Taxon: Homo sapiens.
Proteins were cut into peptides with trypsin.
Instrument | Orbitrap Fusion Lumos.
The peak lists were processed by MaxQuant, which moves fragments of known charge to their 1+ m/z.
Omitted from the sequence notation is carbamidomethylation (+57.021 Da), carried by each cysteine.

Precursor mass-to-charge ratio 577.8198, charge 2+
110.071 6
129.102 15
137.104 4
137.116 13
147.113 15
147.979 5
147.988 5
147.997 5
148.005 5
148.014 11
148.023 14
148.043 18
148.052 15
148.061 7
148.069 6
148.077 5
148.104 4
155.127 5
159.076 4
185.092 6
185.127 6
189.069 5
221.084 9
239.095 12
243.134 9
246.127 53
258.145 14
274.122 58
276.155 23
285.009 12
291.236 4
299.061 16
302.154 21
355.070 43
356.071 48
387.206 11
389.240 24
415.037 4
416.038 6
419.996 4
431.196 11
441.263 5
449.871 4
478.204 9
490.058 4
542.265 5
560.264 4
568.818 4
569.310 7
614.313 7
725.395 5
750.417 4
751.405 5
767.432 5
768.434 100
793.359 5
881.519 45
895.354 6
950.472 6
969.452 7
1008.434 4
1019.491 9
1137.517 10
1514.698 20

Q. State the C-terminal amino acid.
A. Lysine, K.

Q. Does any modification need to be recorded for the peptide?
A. Yes, the peptide bears a heavy SILAC label on K8 and a heavy SILAC label on K9.

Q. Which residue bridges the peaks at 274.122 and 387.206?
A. The two peaks differ by 113.084; this matches leucine or isoleucine (L/I), residue mass 113.084.

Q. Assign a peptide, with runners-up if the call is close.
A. {"CIIPNHEK[Label:13C(6)15N(2)]K[Label:13C(6)15N(2)]": "almost certain"}

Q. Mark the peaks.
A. imm(H) (110.071), y1-H2O (137.116), y1 (155.127), a2 (246.127), b2 (274.122), y2 (291.236), b3 (387.206), y7(2+) (441.263), internal-PNHE (478.204), p-H2O(2+) (568.818), p-NH3(2+) (569.310), internal-PNHEK[Label:13C(6)15N(2)] (614.313), y6-H2O (750.417), y6-NH3 (751.405), y6 (768.434), y7 (881.519)

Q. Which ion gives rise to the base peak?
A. The ion at m/z 768.434 is y6, corresponding to the last 6 residues (PNHEKK), charge 1+.

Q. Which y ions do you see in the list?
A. y1, y2, y6 and y7.

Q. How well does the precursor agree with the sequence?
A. Calculated m/z 577.8197 implies an error of +0.2 ppm.